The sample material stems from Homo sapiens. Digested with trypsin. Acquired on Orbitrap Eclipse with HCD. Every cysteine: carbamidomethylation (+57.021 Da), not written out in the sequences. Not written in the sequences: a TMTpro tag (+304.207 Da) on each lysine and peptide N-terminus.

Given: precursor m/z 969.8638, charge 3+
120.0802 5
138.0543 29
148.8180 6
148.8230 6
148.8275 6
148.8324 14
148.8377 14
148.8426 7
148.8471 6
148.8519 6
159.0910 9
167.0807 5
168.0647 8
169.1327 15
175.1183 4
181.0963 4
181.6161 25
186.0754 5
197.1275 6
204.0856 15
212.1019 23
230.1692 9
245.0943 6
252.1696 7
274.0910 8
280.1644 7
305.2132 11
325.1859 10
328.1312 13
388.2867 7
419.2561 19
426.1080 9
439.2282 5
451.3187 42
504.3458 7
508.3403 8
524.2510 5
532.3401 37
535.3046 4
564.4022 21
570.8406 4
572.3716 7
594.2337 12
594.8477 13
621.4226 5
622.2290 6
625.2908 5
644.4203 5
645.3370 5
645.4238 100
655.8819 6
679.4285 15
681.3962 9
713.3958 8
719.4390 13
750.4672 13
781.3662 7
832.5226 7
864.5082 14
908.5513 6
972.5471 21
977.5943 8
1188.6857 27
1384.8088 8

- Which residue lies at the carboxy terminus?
  Lysine, K.

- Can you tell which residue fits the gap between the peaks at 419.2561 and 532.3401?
  They sit 113.0840 apart, and that matches leucine or isoleucine (L/I) (residue mass 113.0841).

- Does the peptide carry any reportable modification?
  Yes, list oxidation on M5 and phosphorylation on T6.

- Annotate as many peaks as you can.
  {"y1 +K": 451.3187, "y2 +L": 564.4022, "y3 +D": 679.4285, "y4 +A": 750.4672, "y5 +N": 864.5082, "y6 +L": 977.5943, "y8 +PN": 1188.6857, "y8++": 594.8477, "y10 +PV": 1384.8088, "b1 +N": 419.2561, "b2 +I": 532.3401, "b3 +L": 645.4238, "b6-H3PO4": 972.5471, "a2": 504.3458, "internal PV-CO": 169.1327, "internal PV": 197.1275, "internal PN": 212.1019, "internal PM(ox)": 245.0943, "internal PNL": 325.1859, "internal PM(ox)T(ph)": 426.1080, "internal PNLN": 439.2282, "internal PM(ox)T(ph)PV": 622.2290, "internal PNLNAD": 625.2908, "W immonium": 159.0910, "tag ion": 305.2132}

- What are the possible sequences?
  NILPM(ox)T(ph)PVWAPVPNLNADLK, probability 99%

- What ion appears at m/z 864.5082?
  It is y5 at m/z 864.5082: the last 5 residues (NADLK), charge 1+.

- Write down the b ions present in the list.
  b1, b2 and b3.